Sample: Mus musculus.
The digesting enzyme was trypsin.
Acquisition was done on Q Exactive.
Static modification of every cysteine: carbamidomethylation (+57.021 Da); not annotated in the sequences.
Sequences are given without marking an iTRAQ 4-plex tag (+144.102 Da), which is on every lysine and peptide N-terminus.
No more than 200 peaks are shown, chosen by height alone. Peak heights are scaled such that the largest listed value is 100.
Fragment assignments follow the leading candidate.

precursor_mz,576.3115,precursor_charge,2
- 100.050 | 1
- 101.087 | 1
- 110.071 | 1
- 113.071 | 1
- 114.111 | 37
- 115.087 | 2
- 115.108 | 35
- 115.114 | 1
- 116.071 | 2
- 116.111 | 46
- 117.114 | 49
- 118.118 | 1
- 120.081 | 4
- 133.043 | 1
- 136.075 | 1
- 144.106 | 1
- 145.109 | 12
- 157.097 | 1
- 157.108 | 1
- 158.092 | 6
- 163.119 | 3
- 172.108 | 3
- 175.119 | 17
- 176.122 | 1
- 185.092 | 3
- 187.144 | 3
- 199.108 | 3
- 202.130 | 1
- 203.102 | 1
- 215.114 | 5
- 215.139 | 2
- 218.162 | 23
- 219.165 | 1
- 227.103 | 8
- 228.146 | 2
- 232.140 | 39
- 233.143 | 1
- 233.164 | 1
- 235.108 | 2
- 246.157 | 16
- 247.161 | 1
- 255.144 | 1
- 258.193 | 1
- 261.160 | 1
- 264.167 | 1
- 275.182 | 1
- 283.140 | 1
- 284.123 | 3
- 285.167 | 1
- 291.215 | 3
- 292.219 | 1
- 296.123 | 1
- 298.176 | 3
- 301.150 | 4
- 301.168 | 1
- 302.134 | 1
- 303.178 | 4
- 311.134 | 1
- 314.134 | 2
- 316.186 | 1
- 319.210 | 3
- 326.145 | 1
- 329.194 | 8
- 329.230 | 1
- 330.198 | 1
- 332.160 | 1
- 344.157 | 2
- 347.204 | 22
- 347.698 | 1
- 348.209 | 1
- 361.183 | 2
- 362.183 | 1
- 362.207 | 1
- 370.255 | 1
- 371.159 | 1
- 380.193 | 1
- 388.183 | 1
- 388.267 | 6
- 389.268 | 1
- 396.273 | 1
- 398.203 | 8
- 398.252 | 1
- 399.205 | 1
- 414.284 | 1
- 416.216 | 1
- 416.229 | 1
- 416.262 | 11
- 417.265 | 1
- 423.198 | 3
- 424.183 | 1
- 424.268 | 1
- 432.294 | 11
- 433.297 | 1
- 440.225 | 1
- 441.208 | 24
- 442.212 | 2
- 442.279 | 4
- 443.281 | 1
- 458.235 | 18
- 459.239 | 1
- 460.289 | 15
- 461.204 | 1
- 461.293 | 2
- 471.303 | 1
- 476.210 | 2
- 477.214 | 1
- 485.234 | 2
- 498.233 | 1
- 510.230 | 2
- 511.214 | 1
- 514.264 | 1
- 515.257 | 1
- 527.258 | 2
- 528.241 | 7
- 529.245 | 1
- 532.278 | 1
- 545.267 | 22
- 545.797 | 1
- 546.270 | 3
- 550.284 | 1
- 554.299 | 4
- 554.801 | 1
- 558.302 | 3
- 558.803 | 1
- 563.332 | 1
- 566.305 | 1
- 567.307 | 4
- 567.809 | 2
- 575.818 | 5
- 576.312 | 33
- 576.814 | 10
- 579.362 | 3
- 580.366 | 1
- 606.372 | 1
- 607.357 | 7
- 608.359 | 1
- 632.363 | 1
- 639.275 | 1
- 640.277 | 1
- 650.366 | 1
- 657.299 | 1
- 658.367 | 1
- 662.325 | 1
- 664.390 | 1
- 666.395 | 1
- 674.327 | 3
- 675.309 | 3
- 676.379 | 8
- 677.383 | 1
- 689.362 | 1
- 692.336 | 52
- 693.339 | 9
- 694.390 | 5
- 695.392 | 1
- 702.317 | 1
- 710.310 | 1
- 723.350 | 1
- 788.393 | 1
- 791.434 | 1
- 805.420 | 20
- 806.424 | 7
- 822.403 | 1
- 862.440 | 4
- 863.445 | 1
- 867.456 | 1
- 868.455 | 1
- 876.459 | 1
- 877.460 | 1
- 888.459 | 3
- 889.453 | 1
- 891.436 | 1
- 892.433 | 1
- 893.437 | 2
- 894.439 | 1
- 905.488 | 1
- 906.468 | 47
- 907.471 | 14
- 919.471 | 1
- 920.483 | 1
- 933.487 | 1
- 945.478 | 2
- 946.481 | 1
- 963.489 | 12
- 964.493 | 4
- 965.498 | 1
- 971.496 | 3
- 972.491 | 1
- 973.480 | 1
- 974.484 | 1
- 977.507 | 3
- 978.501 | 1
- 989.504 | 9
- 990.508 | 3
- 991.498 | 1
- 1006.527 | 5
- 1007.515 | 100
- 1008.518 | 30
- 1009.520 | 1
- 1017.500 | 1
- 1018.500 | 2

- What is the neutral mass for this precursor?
  It comes to 1150.608 Da, via (m/z − 1.00728) × 2.

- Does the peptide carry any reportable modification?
  None to report.

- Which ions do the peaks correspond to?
  175.119 is y1, 232.140 is y2, 361.183 is y3, 458.235 is y4, 545.267 is y5, 692.336 is y6, 805.420 is y7, 906.468 is y8, 246.157 is b1, 347.204 is b2, 460.289 is b3, 607.357 is b4, 694.390 is b5, 791.434 is b6, 920.483 is b7, 977.507 is b8, 157.108 is y1-H2O, 158.092 is y1-NH3, 215.114 is y2-NH3, 344.157 is y3-NH3, 440.225 is y4-H2O, 441.208 is y4-NH3, 527.258 is y5-H2O, 528.241 is y5-NH3, 674.327 is y6-H2O, 675.309 is y6-NH3, 788.393 is y7-NH3, 888.459 is y8-H2O, 329.194 is b2-H2O, 442.279 is b3-H2O, 676.379 is b5-H2O, 218.162 is a1, 319.210 is a2, 432.294 is a3, 579.362 is a4, 666.395 is a5, 567.307 is precursor-H2O²⁺, 576.312 is precursor²⁺, 157.097 is SP-CO internal, 185.092 is SP internal, 187.144 is TI-CO internal, 199.108 is PE-CO internal, 215.139 is TI internal, 227.103 is PE internal, 233.164 is IF-CO internal, 235.108 is FS internal, 261.160 is IF internal, 284.123 is PEG internal, 296.123 is SPE-H2O internal, 314.134 is SPE internal, 332.160 is FSP internal, 362.207 is TIF internal, 371.159 is SPEG internal, 461.204 is FSPE internal, 120.081 is immonium F, 145.109 is cleaved tag, 114.111 is tag reporter, 115.108 is tag reporter, 115.114 is tag reporter, 116.111 is tag reporter, 117.114 is tag reporter, 118.118 is tag reporter+i, 176.122 is y1+i, 219.165 is a1+i, 233.143 is y2+i, 247.161 is b1+i, 330.198 is b2-H2O+i, 348.209 is b2+i, 362.183 is y3+i, 433.297 is a3+i, 442.212 is y4-NH3+i, 443.281 is b3-H2O+i, 459.239 is y4+i, 461.293 is b3+i, 529.245 is y5-NH3+i, 546.270 is y5+i, 567.809 is precursor-H2O²⁺+i, 576.814 is precursor²⁺+i, 580.366 is a4+i, 608.359 is b4+i, 677.383 is b5-H2O+i, 693.339 is y6+i, 695.392 is b5+i, 806.424 is y7+i, 907.471 is y8+i

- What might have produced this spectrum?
  TTIFSPEGR, 0.99

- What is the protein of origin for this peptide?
  Proteasome subunit alpha type-4 (Psma4, Q9R1P0), residues 9 to 17.

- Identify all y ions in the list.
  y1, y2, y3, y4, y5, y6, y7 and y8.